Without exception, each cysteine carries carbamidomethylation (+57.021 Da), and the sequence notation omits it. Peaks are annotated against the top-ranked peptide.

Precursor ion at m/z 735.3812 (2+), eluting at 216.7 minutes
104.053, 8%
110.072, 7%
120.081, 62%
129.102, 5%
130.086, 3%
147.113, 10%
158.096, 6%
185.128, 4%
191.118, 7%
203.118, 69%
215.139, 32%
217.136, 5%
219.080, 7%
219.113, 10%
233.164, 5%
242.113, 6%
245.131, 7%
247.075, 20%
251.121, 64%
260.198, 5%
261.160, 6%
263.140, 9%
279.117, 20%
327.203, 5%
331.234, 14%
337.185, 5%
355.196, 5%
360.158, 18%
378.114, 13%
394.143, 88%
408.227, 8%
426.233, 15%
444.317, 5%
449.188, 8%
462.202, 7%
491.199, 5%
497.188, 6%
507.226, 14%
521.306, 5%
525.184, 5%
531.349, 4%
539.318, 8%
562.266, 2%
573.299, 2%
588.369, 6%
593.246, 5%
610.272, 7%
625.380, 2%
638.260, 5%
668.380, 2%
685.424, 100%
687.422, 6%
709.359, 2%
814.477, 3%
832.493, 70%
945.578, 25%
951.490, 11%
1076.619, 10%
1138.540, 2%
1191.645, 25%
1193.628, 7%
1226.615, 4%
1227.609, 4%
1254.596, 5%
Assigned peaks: 147.11 = y1; 260.20 = y2; 331.23 = y3; 444.32 = y4; 531.35 = y5; 588.37 = y6; 685.42 = y7; 832.49 = y8; 945.58 = y9; 1076.62 = y10; 1191.65 = y11; 279.12 = b2; 394.14 = b3; 525.18 = b4; 129.10 = y1-H2O; 130.09 = y1-NH3; 814.48 = y8-H2O; 251.12 = a2; 497.19 = a4; 185.13 = internal IA; 217.14 = internal ML-CO; 219.08 = internal MD-CO; 233.16 = internal LF-CO; 242.11 = internal PGS; 245.13 = internal ML; 247.08 = internal MD; 261.16 = internal LF; 355.20 = internal PGSI; 360.16 = internal DML; 378.11 = internal MDM; 426.23 = internal PGSIA; 491.20 = internal MDML; 507.23 = internal DMLF; 539.32 = internal PGSIAL; 104.05 = imm(M); 120.08 = imm(F)
Peptide: FMDMLFPGSIALK [99%]
Mods: none
Molecular formula: C69H108N14O17S2
Calculated mass: 1468.7458 Da
Precursor mass error: +1.4 ppm
Intensity explained: 73%
Backbone bonds with an ion: 11 of 12
Observed mass: 1468.748 Da
Residues whose order the peaks leave open: F1-M2

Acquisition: The sample was sourced from Homo sapiens. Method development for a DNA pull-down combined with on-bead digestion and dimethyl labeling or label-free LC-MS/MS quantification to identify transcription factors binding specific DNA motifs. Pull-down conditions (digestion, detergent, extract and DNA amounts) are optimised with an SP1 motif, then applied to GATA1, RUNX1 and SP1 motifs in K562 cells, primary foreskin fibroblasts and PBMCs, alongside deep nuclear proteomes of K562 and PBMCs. Conditions of this sample: material: peripheral blood mononuclear cell nuclear extract; treatment: none (nuclear proteome); extract: nuclear extract, FASP digest; method: label-free, SAX fractionation; fraction: SAX pH 4. Fragmentation technique: HCD.